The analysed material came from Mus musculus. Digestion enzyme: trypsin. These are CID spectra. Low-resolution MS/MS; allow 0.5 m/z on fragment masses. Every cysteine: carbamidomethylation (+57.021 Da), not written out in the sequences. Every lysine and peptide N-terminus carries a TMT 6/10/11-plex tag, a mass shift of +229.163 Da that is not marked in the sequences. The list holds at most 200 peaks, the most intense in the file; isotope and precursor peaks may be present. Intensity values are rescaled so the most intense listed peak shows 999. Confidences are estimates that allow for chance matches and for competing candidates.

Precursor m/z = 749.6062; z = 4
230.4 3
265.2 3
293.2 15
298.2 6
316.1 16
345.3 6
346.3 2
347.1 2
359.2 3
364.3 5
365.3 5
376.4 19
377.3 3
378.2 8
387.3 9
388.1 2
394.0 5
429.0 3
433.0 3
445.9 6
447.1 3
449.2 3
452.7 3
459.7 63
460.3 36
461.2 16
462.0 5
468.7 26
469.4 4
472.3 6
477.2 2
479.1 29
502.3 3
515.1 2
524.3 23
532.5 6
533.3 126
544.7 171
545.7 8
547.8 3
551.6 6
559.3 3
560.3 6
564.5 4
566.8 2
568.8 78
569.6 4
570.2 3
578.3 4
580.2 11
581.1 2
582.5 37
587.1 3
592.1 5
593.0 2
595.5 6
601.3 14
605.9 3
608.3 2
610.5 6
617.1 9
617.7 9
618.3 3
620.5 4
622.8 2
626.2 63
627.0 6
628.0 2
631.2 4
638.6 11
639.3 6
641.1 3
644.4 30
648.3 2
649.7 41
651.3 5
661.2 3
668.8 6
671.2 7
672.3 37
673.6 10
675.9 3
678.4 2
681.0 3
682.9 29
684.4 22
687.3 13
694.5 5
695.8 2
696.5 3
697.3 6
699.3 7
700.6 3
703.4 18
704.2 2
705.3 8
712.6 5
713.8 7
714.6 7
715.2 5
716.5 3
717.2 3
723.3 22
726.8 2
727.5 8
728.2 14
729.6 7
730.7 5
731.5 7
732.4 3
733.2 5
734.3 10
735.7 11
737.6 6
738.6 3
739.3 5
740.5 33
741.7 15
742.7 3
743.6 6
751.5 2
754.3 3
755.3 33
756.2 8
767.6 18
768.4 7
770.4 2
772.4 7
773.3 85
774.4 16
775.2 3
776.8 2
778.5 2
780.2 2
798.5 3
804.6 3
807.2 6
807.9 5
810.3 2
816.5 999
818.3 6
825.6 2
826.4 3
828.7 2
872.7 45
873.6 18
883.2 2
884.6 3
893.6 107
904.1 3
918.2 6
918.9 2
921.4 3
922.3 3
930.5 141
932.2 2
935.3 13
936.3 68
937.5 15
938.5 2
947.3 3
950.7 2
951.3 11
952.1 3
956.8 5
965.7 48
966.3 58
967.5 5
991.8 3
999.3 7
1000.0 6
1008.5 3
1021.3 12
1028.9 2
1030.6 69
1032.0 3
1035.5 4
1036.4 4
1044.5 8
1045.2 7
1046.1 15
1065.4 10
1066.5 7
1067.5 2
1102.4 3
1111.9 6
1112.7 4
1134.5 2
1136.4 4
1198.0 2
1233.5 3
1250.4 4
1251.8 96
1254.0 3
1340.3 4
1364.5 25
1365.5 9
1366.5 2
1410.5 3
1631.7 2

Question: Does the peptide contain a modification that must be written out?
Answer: The answer is no.

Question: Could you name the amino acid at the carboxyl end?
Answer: Residue: arginine (R).

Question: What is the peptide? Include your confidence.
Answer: EIEATYEADIPEEGCGHHPLQQSR (very strong, 99%)

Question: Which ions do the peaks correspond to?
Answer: y14++ 816.5, y14+++ 544.7, y16++ 930.5, b7++ 533.3, b9 1251.8, b5 773.3, b8++ 568.8, y18++ 1030.6, b6 936.3, b9++ 626.2, y17++ 966.3, y15++ 872.7, y15+++ 582.5, b4 672.3, b5-H2O 755.3, b10++ 682.9, b6++ 468.7, b10 1364.5, b5 isotope 774.4, b6 isotope 937.5, b10 isotope 1365.5, b5-H2O isotope 756.2